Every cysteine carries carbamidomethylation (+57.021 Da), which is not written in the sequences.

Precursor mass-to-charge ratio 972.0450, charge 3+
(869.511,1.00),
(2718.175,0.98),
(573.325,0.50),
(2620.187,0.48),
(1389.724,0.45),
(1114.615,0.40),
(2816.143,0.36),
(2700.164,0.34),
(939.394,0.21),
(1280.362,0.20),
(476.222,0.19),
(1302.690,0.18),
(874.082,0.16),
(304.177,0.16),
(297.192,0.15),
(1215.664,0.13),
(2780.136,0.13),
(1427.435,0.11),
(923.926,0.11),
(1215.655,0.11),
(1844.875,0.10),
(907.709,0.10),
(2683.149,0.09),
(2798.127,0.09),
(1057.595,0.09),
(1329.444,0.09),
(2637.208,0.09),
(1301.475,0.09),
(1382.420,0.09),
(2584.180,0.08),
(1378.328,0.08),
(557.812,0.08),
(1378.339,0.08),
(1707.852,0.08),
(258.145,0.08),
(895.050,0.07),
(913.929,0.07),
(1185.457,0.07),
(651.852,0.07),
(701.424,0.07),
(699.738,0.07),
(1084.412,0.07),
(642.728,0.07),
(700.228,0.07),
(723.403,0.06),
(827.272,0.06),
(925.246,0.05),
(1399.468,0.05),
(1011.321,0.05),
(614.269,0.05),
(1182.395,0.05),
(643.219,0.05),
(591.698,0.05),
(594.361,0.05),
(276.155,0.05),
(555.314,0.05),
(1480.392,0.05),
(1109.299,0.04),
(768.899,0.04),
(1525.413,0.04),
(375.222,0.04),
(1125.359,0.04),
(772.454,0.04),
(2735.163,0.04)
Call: RFGDS[Phospho]S[Phospho]DS[Phospho]DNGFSSTGSTPAKPTVEK (near certain, 98%)
Mods: phosphorylation on S5, phosphorylation on S6 and phosphorylation on S8; Molecular formula: C111H175N32O54P3; Error: -0.4 ppm; Share of listed intensity explained: 51%; Bonds covered: 17 of 25; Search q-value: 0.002; From protein: m7GpppN-mRNA hydrolase (DCP2, Q8IU60); Organism: Homo sapiens; Precursor neutral mass: 2913.113 Da; Residues whose order the peaks leave open: R1-F2, G3-D4, S6-D7, S8-D9, N10-G11, S17-T18, P22-T23, E25-K26
Fragment matches:
(869.511,1.00) y8,
(2718.175,0.98) none,
(573.325,0.50) y5,
(2620.187,0.48) none,
(1389.724,0.45) y14,
(1114.615,0.40) y11,
(2816.143,0.36) none,
(2700.164,0.34) none,
(939.394,0.21) prec-98^3+,
(1280.362,0.20) b11-98,
(476.222,0.19) b4,
(1302.690,0.18) y13,
(874.082,0.16) none,
(304.177,0.16) b2,
(297.192,0.15) PAK internal,
(1215.664,0.13) none,
(2780.136,0.13) none,
(1427.435,0.11) b12-98,
(923.926,0.11) none,
(1215.655,0.11) y12,
(1844.875,0.10) none,
(907.709,0.10) none,
(2683.149,0.09) none,
(2798.127,0.09) none,
(1057.595,0.09) y10,
(1329.444,0.09) none,
(2637.208,0.09) none,
(1301.475,0.09) none,
(1382.420,0.09) none,
(2584.180,0.08) none,
(1378.328,0.08) none,
(557.812,0.08) y11^2+,
(1378.339,0.08) b11,
(1707.852,0.08) y17,
(258.145,0.08) y2-18,
(895.050,0.07) none,
(913.929,0.07) none,
(1185.457,0.07) none,
(651.852,0.07) y13^2+,
(701.424,0.07) y6,
(699.738,0.07) none,
(1084.412,0.07) none,
(642.728,0.07) none,
(700.228,0.07) none,
(723.403,0.06) none,
(827.272,0.06) b7-98,
(925.246,0.05) b7,
(1399.468,0.05) none,
(1011.321,0.05) none,
(614.269,0.05) none,
(1182.395,0.05) none,
(643.219,0.05) b5,
(591.698,0.05) none,
(594.361,0.05) PAKPTV internal,
(276.155,0.05) y2,
(555.314,0.05) y5-18,
(1480.392,0.05) none,
(1109.299,0.04) b9-98,
(768.899,0.04) y15^2+,
(1525.413,0.04) b12,
(375.222,0.04) y3,
(1125.359,0.04) none,
(772.454,0.04) y7,
(2735.163,0.04) none

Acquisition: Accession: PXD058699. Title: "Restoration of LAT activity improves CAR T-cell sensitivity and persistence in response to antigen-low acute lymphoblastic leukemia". The biological material was derived from Homo sapiens. Digestion was done with trypsin. Acquired on Q Exactive HF-X. Where isotope peaks gave a fragment's charge, it was converted to its singly charged m/z.